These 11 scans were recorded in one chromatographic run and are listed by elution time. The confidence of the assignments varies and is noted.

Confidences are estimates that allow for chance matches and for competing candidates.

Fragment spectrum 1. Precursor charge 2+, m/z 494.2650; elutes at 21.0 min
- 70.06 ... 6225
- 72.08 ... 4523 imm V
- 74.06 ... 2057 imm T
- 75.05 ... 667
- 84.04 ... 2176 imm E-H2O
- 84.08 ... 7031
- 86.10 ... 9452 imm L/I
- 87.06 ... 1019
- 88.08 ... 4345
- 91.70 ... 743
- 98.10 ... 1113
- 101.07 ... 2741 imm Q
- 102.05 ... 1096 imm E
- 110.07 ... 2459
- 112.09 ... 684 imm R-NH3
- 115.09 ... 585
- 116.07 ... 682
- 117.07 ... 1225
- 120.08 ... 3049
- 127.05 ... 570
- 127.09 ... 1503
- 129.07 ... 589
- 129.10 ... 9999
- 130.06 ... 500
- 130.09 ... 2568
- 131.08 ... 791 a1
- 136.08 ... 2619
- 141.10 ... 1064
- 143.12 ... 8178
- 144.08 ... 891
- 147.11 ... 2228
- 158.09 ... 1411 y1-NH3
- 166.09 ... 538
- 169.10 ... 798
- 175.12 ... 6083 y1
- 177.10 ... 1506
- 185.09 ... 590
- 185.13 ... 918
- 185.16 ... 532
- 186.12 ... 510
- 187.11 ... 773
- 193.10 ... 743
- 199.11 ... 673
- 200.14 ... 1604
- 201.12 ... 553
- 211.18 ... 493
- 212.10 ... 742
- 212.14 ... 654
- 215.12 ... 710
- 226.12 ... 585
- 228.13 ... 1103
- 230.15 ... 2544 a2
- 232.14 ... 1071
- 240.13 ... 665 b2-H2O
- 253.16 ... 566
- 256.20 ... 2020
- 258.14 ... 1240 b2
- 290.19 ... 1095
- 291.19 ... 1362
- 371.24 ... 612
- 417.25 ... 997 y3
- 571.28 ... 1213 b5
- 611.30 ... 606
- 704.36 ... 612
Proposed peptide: (+57.02)-TVQQGEIR (25%); or RAEVDLER (5%)
Different peptides fit this precursor.
Measured neutral mass: 986.515 Da

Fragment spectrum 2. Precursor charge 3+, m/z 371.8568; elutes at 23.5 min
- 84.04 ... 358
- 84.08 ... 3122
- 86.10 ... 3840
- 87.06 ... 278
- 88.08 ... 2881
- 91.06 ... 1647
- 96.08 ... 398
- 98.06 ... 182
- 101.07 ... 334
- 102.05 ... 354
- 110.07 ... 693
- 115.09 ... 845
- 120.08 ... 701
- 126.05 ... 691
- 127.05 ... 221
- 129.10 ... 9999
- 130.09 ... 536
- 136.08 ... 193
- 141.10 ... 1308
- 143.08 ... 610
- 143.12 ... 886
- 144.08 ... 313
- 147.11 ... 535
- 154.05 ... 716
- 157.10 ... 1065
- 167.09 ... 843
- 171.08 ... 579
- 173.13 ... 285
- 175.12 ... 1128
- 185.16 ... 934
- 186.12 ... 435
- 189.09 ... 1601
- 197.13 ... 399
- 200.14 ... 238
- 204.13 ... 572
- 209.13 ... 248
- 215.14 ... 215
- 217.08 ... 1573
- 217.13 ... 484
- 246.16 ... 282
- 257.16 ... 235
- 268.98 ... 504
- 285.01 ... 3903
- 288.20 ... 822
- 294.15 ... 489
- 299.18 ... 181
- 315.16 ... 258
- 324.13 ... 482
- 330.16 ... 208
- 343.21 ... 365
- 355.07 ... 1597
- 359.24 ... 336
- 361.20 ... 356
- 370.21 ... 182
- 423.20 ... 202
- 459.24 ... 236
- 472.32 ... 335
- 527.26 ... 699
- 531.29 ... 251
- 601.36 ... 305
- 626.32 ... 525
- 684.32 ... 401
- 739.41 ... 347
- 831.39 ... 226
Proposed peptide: no confident match
Measured neutral mass: 1112.549 Da

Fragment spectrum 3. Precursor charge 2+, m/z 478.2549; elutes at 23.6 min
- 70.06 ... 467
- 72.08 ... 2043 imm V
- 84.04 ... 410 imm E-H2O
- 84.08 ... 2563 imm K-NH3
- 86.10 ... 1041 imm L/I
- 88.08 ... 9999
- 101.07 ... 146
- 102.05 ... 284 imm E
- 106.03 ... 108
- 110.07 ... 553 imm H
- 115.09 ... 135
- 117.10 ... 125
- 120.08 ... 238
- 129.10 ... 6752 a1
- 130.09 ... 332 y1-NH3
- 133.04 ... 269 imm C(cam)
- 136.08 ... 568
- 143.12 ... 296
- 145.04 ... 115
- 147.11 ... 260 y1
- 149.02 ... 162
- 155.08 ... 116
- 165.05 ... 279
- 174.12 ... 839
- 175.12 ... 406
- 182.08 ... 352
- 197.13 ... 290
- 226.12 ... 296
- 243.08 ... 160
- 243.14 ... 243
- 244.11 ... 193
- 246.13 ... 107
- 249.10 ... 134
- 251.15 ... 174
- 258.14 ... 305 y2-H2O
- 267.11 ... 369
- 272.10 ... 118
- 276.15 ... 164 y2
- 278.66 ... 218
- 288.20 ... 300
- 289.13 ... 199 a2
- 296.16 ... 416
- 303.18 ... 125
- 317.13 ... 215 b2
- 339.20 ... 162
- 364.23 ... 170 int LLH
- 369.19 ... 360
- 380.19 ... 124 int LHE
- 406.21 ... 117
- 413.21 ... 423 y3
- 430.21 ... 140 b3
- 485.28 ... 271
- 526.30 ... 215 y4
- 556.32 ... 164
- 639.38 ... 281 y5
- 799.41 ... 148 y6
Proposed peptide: (+57.02)-VC(+57.02)LLHEK (75%)
Measured neutral mass: 954.495 Da

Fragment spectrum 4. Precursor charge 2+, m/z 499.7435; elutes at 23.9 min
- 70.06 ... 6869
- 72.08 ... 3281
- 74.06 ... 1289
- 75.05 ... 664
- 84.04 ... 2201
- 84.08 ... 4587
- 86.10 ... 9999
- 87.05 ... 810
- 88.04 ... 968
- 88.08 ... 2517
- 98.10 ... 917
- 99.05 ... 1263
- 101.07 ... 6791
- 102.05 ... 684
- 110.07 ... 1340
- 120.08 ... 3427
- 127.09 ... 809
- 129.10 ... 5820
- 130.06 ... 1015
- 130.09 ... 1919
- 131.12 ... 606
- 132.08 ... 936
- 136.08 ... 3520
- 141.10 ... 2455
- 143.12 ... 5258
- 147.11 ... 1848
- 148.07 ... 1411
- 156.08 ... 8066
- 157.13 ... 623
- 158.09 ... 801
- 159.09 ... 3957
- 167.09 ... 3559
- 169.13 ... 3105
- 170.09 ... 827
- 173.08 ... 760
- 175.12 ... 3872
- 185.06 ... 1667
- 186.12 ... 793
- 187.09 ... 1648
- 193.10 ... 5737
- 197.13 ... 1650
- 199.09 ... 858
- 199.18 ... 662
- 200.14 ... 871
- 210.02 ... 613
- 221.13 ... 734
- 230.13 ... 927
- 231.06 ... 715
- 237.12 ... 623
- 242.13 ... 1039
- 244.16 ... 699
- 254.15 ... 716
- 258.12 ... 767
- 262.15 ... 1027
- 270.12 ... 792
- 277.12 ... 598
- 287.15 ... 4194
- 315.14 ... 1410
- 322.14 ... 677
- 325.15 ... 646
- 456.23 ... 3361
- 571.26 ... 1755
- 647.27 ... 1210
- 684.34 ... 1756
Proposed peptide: no peptide assigned
Measured neutral mass: 997.472 Da

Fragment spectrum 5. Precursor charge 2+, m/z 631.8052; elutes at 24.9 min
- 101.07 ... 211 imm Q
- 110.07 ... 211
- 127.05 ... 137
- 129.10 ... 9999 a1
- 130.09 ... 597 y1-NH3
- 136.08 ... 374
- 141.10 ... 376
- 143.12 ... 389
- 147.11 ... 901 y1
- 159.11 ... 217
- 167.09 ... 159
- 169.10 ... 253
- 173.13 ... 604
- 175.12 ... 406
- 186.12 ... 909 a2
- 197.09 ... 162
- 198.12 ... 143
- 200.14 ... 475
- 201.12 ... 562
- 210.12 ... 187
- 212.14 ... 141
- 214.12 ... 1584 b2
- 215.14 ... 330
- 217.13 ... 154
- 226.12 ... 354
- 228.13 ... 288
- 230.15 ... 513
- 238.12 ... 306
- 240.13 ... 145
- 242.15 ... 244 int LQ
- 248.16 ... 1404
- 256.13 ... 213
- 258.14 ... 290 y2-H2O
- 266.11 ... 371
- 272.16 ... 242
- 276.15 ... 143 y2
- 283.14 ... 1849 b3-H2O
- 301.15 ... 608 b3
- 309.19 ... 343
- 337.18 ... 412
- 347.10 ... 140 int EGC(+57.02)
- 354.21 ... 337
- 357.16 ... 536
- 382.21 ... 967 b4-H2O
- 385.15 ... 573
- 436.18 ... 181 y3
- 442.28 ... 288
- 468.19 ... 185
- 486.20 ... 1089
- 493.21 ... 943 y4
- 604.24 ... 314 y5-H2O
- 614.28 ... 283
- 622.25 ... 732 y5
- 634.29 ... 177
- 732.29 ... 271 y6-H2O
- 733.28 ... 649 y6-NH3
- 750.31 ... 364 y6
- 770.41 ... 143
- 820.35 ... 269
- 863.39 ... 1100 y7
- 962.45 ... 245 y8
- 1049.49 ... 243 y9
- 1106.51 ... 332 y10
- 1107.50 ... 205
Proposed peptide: (+57.02)-VGSVLQEGC(+57.02)EK (85%)
Cleavages seen: 10 of 10
Measured neutral mass: 1261.596 Da

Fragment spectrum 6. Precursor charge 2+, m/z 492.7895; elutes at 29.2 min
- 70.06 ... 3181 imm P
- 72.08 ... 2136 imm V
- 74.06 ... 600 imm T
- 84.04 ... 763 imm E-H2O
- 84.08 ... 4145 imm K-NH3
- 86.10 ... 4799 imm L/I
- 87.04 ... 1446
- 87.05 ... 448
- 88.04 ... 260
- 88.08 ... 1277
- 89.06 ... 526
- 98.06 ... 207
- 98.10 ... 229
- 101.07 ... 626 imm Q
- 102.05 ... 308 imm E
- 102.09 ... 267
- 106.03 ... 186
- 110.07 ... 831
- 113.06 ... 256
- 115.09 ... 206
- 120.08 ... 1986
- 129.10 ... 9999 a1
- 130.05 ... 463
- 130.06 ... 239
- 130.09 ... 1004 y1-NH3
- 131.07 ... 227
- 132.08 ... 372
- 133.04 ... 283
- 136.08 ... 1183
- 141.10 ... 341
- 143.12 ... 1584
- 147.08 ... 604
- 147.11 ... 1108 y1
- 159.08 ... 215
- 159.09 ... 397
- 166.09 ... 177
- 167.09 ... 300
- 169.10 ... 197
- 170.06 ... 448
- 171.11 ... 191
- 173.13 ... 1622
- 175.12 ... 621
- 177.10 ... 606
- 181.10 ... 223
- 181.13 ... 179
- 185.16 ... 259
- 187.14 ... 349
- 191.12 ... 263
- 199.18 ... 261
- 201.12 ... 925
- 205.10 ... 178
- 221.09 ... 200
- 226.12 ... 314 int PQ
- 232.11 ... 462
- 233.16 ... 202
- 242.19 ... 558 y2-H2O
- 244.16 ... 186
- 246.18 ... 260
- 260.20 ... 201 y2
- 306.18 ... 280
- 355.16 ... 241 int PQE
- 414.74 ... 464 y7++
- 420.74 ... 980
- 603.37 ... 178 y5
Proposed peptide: (+57.02)-VPQETLLK (75%)
Measured neutral mass: 983.564 Da

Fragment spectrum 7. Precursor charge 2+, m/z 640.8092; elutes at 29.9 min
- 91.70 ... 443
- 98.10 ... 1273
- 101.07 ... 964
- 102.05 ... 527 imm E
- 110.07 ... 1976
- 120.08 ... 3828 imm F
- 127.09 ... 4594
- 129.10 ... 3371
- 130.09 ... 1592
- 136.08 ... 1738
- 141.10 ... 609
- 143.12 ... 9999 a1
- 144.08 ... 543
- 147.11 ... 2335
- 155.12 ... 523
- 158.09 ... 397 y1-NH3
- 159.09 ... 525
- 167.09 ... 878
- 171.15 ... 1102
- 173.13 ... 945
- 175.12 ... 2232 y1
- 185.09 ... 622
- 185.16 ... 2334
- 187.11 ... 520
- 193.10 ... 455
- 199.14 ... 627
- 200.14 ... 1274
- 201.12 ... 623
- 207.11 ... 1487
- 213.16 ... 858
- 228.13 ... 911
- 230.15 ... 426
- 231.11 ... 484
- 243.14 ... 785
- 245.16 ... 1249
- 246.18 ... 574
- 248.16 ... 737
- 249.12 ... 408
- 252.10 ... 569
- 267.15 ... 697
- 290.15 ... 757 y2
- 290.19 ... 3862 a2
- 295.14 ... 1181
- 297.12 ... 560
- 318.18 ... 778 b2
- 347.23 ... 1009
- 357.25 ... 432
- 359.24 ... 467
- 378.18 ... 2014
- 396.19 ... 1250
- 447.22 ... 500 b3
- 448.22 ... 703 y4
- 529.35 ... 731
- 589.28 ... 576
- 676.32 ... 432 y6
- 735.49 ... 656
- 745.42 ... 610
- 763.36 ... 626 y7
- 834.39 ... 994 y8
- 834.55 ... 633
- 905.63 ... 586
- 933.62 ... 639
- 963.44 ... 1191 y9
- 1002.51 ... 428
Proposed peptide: (+57.02)-LFEASVETGDR (70%)
Measured neutral mass: 1279.604 Da

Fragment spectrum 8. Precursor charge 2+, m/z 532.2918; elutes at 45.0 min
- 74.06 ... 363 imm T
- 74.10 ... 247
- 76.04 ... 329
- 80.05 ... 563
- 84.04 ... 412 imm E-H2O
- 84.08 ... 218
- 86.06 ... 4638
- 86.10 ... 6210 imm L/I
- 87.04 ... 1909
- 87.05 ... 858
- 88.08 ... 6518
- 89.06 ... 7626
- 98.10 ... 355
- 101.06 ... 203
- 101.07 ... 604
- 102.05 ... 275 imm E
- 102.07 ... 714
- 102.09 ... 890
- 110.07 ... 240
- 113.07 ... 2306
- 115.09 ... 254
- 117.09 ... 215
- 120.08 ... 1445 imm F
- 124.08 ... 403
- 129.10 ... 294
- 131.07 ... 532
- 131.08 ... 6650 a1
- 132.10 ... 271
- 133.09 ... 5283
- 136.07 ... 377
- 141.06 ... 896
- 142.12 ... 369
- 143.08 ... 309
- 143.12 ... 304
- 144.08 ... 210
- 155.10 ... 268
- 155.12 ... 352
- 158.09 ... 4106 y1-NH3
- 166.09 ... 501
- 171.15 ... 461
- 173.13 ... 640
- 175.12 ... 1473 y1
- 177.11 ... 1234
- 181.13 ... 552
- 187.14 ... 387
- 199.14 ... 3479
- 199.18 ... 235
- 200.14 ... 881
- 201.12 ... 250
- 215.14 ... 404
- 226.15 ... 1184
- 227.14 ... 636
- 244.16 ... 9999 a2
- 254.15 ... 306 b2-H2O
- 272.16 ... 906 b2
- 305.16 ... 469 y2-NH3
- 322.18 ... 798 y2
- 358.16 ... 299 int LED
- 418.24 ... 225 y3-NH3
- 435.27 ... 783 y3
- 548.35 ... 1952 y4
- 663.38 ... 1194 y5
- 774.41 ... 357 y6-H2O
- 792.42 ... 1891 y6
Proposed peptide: (+57.02)-TLEDILFR (70%)
Measured neutral mass: 1062.569 Da

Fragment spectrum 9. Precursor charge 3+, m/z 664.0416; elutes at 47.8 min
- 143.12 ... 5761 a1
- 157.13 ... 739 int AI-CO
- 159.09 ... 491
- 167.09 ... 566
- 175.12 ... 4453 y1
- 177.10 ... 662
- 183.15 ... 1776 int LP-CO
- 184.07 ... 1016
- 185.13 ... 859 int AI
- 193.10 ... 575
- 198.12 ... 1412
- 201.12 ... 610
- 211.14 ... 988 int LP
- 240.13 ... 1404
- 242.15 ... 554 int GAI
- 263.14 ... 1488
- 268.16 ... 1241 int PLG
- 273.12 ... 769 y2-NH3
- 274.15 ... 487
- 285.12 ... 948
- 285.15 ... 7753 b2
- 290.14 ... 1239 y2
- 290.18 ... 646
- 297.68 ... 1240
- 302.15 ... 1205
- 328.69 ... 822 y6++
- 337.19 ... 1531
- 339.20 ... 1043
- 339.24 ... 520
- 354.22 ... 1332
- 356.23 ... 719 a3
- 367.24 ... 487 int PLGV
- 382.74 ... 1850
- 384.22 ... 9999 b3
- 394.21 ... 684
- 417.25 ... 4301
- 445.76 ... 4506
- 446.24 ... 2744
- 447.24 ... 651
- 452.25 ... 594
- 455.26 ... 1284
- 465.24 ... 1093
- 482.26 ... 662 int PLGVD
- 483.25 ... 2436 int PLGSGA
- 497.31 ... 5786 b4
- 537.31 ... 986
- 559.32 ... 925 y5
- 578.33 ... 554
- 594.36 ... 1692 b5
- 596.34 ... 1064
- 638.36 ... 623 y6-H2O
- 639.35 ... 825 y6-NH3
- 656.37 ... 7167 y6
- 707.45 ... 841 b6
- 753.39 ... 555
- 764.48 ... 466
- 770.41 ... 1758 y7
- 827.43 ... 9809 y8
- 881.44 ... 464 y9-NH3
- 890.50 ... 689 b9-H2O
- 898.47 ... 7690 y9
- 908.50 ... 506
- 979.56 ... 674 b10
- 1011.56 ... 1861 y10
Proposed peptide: (+57.02)-INVLPLGSGAIAGNPLGVDR (75%)
Measured neutral mass: 1989.103 Da

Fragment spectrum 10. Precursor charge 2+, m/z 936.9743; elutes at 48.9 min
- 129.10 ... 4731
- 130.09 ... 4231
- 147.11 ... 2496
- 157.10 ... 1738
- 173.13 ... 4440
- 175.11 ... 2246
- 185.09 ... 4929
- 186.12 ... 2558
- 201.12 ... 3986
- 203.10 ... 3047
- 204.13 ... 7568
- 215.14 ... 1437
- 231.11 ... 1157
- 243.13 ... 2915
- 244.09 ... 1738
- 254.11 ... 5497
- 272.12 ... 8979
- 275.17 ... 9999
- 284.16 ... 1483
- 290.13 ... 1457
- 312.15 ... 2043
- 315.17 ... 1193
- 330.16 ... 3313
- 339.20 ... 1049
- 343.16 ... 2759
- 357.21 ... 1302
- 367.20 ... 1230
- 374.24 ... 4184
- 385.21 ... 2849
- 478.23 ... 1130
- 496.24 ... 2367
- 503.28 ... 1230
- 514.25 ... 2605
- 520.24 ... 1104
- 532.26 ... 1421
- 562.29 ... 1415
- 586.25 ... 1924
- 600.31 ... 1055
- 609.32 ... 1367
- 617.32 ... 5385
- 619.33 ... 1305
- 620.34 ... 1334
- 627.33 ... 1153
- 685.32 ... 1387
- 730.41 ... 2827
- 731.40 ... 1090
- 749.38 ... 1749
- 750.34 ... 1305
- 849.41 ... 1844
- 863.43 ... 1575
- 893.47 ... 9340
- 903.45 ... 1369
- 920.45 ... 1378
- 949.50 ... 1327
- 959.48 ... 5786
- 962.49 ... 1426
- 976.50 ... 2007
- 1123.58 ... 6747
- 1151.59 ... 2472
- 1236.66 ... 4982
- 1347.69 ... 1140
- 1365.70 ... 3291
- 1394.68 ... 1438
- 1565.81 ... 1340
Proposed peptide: no confident match
Measured neutral mass: 1871.934 Da

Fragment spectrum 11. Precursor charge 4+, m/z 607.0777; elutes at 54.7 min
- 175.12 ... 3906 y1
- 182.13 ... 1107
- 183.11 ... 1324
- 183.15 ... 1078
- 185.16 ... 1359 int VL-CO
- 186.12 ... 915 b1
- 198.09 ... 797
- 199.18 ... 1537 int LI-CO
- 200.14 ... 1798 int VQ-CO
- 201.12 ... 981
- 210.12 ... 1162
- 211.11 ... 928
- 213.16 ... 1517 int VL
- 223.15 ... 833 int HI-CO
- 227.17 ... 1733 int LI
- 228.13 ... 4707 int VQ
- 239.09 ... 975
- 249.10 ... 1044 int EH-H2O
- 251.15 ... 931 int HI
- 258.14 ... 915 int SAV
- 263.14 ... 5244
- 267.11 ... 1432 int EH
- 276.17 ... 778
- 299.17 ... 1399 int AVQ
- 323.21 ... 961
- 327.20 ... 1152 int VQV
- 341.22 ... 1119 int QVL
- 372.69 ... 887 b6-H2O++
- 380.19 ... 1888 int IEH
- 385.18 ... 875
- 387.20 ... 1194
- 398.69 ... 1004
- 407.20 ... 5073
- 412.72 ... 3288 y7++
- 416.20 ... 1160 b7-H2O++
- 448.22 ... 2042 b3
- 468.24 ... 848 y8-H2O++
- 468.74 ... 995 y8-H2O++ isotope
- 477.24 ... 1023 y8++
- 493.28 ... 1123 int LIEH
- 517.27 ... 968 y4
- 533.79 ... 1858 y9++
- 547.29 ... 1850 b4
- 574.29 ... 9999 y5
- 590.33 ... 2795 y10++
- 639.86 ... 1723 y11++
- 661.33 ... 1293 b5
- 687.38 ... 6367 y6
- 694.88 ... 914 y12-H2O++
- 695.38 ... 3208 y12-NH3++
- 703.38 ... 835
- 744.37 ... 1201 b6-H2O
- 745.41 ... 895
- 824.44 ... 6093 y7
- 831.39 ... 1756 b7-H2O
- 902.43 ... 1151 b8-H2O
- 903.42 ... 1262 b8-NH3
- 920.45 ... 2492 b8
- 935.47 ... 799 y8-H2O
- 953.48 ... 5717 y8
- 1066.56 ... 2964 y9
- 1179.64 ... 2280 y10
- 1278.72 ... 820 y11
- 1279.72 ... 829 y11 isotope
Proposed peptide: (+57.02)-KFDVNTSAVQVLIEHIGNLDR (75%)
Measured neutral mass: 2424.282 Da

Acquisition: Proteins were digested with trypsin. Fragmentation mode: HCD.